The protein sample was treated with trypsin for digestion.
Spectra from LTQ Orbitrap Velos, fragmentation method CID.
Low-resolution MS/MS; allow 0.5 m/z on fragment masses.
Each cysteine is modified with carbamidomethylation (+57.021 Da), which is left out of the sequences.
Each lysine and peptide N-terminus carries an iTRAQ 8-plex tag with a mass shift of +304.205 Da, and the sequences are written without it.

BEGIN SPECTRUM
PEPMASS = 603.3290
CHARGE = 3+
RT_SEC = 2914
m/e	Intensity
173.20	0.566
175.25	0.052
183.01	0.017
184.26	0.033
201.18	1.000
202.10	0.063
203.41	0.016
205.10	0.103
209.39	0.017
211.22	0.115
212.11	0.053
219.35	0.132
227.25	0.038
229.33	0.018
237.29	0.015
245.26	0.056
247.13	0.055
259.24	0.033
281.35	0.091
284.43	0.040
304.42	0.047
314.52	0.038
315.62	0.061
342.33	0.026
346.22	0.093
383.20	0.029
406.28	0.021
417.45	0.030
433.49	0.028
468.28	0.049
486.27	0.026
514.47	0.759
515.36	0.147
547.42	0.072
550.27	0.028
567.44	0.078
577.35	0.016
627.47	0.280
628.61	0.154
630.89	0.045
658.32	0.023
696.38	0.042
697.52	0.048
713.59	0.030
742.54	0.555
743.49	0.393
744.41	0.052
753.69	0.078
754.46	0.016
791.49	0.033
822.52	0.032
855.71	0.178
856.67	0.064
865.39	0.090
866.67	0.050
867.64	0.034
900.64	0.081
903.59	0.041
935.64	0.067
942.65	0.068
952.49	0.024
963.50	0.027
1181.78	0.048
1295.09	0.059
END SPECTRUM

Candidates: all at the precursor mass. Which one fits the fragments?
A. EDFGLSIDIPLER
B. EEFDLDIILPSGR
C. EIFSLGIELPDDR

A, peptide EDFGLSIDIPLER. b and y ions matched to peaks: 15 for A, 2 for B and 6 for C.

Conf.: 99%
What each peak is: y1 = 175.25, y2 = 304.42, y5^2 = 314.52, y3 = 417.45, y4 = 514.47, y4 iso1 = 515.36, y5 = 627.47, y5 iso1 = 628.61, y6 = 742.54, y7 = 855.71, y7 iso1 = 856.67, b5 = 866.67, b5 iso1 = 867.64, b6-H2O = 935.64, y8 = 942.65, b8 = 1181.78